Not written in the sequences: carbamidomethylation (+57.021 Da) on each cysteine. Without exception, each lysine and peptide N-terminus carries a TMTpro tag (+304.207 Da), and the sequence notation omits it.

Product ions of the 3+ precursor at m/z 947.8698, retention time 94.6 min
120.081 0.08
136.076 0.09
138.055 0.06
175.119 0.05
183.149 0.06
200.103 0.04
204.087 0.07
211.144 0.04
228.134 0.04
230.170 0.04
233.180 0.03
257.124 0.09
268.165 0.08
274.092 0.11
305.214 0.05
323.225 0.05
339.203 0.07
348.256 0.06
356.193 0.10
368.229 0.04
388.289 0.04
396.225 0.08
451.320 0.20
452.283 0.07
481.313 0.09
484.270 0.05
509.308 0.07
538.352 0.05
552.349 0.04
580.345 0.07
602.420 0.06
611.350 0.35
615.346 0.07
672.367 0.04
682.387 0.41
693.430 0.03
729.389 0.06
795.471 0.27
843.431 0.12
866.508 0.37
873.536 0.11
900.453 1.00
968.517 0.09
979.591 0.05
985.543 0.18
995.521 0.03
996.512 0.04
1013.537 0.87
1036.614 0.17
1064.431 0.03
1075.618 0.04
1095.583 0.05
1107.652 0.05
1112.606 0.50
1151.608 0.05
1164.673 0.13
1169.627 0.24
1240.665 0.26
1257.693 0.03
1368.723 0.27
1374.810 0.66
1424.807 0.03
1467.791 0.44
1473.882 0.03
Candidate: FYGGNGIVGAQVPLGAGIALACK
Match confidence: 99%
Modified residues: only the fixed ones | Chemical formula: C117[13C]14H211N29[15N]4O34S | Calculated monoisotopic mass: 2840.5868 Da | Precursor mass error: +0.3 ppm | Explained intensity: 86% | Bonds covered: 21 of 22 | Cleavage: one end was not made by the enzyme | Stretches of unproven order: P13-L14
Matched peaks:
  451.32 y1+
  611.35 y2+
  682.39 y3+
  795.47 y4+
  866.51 y5+
  979.59 y6+
  1036.61 y7+
  1107.65 y8+
  1164.67 y9+
  1374.81 y11+
  1473.88 y12+
  452.28 b1+
  615.35 b2+
  672.37 b3+
  729.39 b4+
  843.43 b5+
  900.45 b6+
  1013.54 b7+
  1112.61 b8+
  1169.63 b9+
  1240.67 b10+
  1368.72 b11+
  1467.79 b12+
  995.52 b7-H2O+
  996.51 b7-NH3+
  1095.58 b8-NH3+
  1151.61 b9-H2O+
  985.54 a7+
  183.15 internal-PL-CO
  200.10 internal-AQ
  211.14 internal-PL
  228.13 internal-QV
  257.12 internal-GAQ
  268.17 internal-PLG
  339.20 internal-PLGA
  356.19 internal-VGAQ
  396.23 internal-AQVP
  509.31 internal-PLGAGI
  120.08 imm. F
  136.08 imm. Y
  305.21 cleaved tag

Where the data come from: The sample analysed here came from Rattus norvegicus. Experimental condition: material: hippocampus; time: aged (70 weeks old at start); tmt mix: ethanol gavage and water gavage rats; fraction: 21. The digestion used trypsin. Spectrometer: Q Exactive HF.